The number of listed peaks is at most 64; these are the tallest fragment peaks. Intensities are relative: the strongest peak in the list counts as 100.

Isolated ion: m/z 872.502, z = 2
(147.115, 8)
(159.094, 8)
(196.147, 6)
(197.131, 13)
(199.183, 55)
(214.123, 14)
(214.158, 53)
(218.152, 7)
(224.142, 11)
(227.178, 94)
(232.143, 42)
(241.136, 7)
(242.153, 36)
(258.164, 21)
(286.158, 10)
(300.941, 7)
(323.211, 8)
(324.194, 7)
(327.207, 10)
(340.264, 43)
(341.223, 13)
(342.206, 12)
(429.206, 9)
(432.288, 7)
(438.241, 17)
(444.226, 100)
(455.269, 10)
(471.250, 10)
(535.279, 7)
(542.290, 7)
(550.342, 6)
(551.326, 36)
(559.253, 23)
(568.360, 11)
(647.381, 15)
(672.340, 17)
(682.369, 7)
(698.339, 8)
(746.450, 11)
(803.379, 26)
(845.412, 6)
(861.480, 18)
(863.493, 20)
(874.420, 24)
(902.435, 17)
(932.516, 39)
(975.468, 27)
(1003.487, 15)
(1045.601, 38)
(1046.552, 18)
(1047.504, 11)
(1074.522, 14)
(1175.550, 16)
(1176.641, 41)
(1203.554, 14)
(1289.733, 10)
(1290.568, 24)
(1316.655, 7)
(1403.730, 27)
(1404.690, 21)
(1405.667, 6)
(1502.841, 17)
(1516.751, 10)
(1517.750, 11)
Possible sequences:
* QIVNLMLADVSQTLAK	99%
Formula: C76H134N20O24S | Calculated monoisotopic mass: 1742.9601 Da | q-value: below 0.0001 | Protein match: ATP-dependent Clp protease ATP-binding subunit (KII88_08540, A0AB35G192) | Location: 621-636 | Species: Leuconostoc gelidum | Order not shown by the fragments: Q1-I2, S11-Q12, T13-L14
Matched peaks:
* 147.115 = y1+
* 214.158 = a2+
* 218.152 = y2+
* 224.142 = b2-H2O+
* 242.153 = b2+
* 323.211 = b3-H2O+
* 324.194 = b3-NH3+
* 327.207 = int. IVN
* 341.223 = b3+
* 432.288 = y4+
* 438.241 = b4-NH3+
* 455.269 = b4+
* 550.342 = b5-H2O+
* 551.326 = b5-NH3+
* 647.381 = y6+
* 682.369 = b6-NH3+
* 746.450 = y7+
* 861.480 = y8+
* 863.493 = precursor-H2O++
* 932.516 = y9+
* 1045.601 = y10+
* 1176.641 = y11+
* 1289.733 = y12+
* 1502.841 = y14+

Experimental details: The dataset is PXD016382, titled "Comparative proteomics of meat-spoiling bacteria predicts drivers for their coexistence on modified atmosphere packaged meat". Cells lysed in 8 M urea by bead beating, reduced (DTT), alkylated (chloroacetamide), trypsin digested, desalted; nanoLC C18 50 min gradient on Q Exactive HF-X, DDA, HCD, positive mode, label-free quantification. Protease used: trypsin. Instrument = Q Exactive HF-X; fragmentation = HCD.